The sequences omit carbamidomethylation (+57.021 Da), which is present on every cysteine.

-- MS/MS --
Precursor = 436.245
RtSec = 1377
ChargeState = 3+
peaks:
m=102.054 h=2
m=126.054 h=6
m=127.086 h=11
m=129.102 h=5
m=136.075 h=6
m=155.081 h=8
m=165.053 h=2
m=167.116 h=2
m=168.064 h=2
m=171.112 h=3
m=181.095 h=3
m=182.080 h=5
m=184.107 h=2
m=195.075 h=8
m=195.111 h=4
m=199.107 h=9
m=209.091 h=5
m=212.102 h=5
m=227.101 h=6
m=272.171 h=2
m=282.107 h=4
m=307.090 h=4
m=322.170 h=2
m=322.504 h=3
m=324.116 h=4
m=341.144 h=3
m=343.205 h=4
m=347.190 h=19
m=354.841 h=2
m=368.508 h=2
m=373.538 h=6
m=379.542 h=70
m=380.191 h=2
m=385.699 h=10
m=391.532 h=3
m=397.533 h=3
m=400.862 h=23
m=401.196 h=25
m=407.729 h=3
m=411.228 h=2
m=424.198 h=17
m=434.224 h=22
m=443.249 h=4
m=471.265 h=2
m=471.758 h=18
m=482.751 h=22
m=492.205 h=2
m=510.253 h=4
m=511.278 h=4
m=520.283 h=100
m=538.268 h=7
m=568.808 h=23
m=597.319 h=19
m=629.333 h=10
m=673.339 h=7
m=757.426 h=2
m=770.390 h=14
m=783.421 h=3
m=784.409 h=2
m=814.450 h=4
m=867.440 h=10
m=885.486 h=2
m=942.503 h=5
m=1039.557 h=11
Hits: {"LGPPGAGKGTQAPR": 0.99}
Mods: none
Monoisotopic mass: 1305.7153 Da
Share of listed intensity explained: 51%
Bonds covered: 11 of 13
Protein match: Adenylate kinase 2, mitochondrial (AK2, P54819)
Position in protein: 21-34
Taxon: Homo sapiens
Order not fixed by the main ion series: G9-T10, P13-R14
Marked peaks:
| m/z | ion |
|---|---|
| 171.112 | b2 |
| 272.171 | y2 |
| 343.205 | y3 |
| 347.190 | y11^3 |
| 379.542 | y12^3 |
| 380.191 | int PPGAG |
| 407.729 | y8^2 |
| 443.249 | y9^2 |
| 471.265 | y4 |
| 471.758 | y10^2 |
| 511.278 | y11-H2O^2 |
| 520.283 | y11^2 |
| 568.808 | y12^2 |
| 597.319 | y13^2 |
| 629.333 | y6 |
| 757.426 | y7 |
| 814.450 | y8 |
| 885.486 | y9 |
| 942.503 | y10 |
| 1039.557 | y11 |

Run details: In terms of species, the sample is from Homo sapiens. For these spectra the fragmentation method was HCD.